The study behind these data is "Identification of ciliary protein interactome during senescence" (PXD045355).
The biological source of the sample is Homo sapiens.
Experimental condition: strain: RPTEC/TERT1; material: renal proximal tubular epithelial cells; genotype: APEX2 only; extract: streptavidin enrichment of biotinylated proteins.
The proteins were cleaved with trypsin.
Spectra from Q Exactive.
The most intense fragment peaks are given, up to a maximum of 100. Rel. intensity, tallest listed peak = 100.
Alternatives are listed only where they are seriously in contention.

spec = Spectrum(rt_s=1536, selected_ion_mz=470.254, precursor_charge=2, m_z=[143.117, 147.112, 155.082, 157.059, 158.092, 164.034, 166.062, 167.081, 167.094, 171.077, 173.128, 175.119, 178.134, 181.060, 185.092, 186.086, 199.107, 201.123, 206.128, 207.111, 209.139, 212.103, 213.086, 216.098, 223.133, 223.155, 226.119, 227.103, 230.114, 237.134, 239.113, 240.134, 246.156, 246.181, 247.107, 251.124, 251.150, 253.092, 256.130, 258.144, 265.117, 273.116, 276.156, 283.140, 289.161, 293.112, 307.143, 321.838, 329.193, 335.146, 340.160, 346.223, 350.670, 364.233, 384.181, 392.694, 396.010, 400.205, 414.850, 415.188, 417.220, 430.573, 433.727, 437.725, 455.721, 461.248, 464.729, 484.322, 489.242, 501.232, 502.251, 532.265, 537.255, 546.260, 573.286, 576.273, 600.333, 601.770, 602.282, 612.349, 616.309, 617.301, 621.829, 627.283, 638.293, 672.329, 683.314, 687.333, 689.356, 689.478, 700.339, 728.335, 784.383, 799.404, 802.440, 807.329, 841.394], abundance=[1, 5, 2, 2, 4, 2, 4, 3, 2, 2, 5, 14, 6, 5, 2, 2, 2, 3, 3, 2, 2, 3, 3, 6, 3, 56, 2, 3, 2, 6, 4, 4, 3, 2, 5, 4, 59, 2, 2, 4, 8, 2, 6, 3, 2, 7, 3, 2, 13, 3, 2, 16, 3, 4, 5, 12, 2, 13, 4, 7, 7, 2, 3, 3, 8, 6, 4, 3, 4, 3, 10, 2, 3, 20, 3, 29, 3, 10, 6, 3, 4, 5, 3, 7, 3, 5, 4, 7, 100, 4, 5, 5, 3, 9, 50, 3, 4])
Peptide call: HLLSGQER
Assignment confidence: high
PTMs: none; Theoretical neutral mass: 938.4934 Da; Matched intensity: 51%; From protein: Tyrosine-protein phosphatase non-receptor type 14 (PTPN14, Q15678); Organism: Homo sapiens; Precursor neutral mass: 938.493 Da; Residues whose order the peaks leave open: G5-E7
Peaks accounted for: 689.356 y6+ | 251.150 b2+ | 223.155 a2+ | 802.440 y7+ | 576.273 y5+ | 346.223 b3-H2O+ | 175.119 y1+ | 461.248 p-H2O++ | 173.128 internal LS-CO | 672.329 y6-NH3+ | 489.242 y4+ | 364.233 b3+ | 258.144 internal LSG | 240.134 internal LSG-H2O | 158.092 y1-NH3+ | 201.123 internal LS | 186.086 internal GQ